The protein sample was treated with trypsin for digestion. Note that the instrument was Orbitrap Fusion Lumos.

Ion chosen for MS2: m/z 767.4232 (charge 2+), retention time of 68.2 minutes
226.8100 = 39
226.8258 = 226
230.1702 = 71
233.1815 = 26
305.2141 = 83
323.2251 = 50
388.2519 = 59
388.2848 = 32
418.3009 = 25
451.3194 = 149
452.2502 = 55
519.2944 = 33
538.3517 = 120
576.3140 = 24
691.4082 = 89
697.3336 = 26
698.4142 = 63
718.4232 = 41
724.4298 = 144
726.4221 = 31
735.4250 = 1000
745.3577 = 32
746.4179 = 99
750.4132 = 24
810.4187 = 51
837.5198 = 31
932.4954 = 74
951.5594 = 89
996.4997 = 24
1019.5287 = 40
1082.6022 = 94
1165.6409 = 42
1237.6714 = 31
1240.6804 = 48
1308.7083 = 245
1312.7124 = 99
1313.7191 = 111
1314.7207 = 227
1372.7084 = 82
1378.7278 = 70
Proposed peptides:
- [+304.2071]-M[+15.9949]MGGLWSK[+304.2071]	99%
Mods: a TMTpro tag on the N-terminus, oxidation on M1 and a TMTpro tag on K8 | Chemical formula: C56[13C]14H114N12[15N]4O17S2 | Calculated monoisotopic mass: 1532.8340 Da | Matched intensity: 55% | Bond coverage: 6 of 7 | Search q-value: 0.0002 | Order taken from the database: none
Annotated peaks:
  735.4250 prec-CH4SO(2+)
  451.3194 y1
  724.4298 y3
  538.3517 y2
  746.4179 b5-CH4SO
  1082.6022 y7
  951.5594 y6
  305.2141 tag ion
  932.4954 b6-CH4SO
  452.2502 b1
  810.4187 b5
  1019.5287 b7-CH4SO
  519.2944 b2-CH4SO
  837.5198 y4
  697.3336 b4
  576.3140 b3-CH4SO
  996.4997 b6